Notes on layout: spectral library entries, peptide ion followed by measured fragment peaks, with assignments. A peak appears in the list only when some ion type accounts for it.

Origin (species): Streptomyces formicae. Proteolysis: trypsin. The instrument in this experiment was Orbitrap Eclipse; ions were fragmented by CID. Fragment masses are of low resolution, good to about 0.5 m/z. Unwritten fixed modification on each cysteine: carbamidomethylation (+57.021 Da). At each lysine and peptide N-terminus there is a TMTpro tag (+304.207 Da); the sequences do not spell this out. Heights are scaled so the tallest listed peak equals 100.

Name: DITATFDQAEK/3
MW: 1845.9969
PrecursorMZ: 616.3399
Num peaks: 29
390.27 5 y4^2+
403.90 9 b5^2+
447.77 4 y5^2+
451.36 58 y1
452.29 6 y1 isotope
468.23 23 b6-H2O^2+
477.29 12 b6^2+
521.40 5 y6^2+
533.28 5 b2
534.75 7 b7^2+
562.36 5 y2-H2O
580.41 81 y2
581.30 17 y2 isotope
607.32 5 y8^2+
634.29 100 b9^2+ or b3
651.41 27 y3
652.45 4 y3 isotope
698.82 24 b10^2+
705.43 16 b4
706.40 4 b4 isotope
779.44 3 y4
806.48 15 b5
807.49 5 b5 isotope
894.45 4 y5
953.56 13 b6
954.52 3 b6 isotope
1068.51 6 b7
1069.54 2 b7 isotope
1196.65 2 b8
Confidence in the match: 0.99

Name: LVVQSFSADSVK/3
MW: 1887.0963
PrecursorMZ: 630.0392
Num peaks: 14
418.26 2 b1
451.33 100 y1
452.31 11 y1 isotope
550.44 13 y2
559.90 18 b8-H2O^2+
569.33 51 b8^2+
660.97 14 b10-H2O^2+
669.85 18 b10^2+
710.43 97 b11-H2O^2+
719.38 19 b11^2+
744.44 3 b4
752.47 5 y4
753.31 1 y4 isotope
978.48 3 b6
Confidence in the match: 0.99

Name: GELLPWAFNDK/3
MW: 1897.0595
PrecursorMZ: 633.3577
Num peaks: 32
407.77 6 b5^2+
414.24 15 y4^2+
449.72 12 y5^2+
451.35 26 y1
452.19 2 y1 isotope
500.83 21 b6^2+
536.27 98 b7^2+
548.35 2 y2-H2O
566.36 30 y2
567.39 3 y2 isotope
591.47 76 y7^2+
604.35 6 b3
609.84 28 b8^2+
663.35 11 y3-NH3
680.39 34 y3
681.29 7 y3 isotope
699.48 2 b4-H2O
717.48 100 b4
718.44 20 b4 isotope
724.40 8 b10^2+
809.46 2 y4-H2O
810.40 23 y4-NH3
811.43 7 y4-NH3 isotope
827.49 32 y4
881.54 4 y5-NH3
882.41 2 y5-NH3 isotope
898.46 5 y5
899.35 2 y5 isotope
1000.61 16 b6
1001.62 6 b6 isotope
1071.54 12 b7
1072.61 6 b7 isotope
Confidence in the match: 0.99

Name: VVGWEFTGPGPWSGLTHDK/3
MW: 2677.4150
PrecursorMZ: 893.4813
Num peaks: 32
404.25 16 b1
451.31 38 y1
503.29 15 b2
566.36 21 y2
672.81 13 y9^2+
703.35 23 y3
746.35 17 b4
749.87 44 y11^2+
778.38 24 y12^2+
786.41 9 y4-H2O
804.46 56 y4
809.33 14 b12^2+
853.11 42 b13^2+
875.50 100 b5
876.44 28 b5 isotope
974.52 26 y6
975.39 10 y6 isotope
1022.48 41 b6
1023.46 15 b6 isotope
1061.50 15 y7
1089.04 15 y17^2+
1114.93 33 b18^2+
1123.55 32 b7
1124.50 10 b7 isotope
1138.52 38 y18^2+
1180.59 42 b8
1181.57 21 b8 isotope
1259.63 39 b9-H2O
1334.64 15 b10
1344.69 17 y9
1498.75 8 y11
1555.75 9 y12
Confidence in the match: 0.99

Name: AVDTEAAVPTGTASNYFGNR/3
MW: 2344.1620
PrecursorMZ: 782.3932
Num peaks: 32
346.19 14 y3
446.23 44 b6^2+
476.22 4 y4-NH3
481.73 81 b7^2+
493.26 16 y4
494.19 5 y4 isotope
531.28 57 b8^2+
590.43 6 b3
633.82 12 y12-H2O^2+
642.75 60 y12^2+
656.47 3 y5
691.39 3 b4
692.80 9 y13^2+
735.91 15 b13-H2O^2+
770.21 15 y6
820.50 6 b5
857.37 17 y7
858.34 10 y7 isotope
891.55 5 b6
926.94 13 b16^2+ or y18-H2O^2+
962.53 24 b7
963.60 16 b7 isotope
1000.97 16 b17^2+
1029.38 9 y9 or b18^2+
1061.63 100 b8
1062.63 62 b8 isotope
1086.49 10 y10
1087.46 6 y10 isotope
1267.63 20 y12-NH3
1268.66 8 y12-NH3 isotope
1284.61 76 y12
1285.61 77 y12 isotope
Confidence in the match: 0.99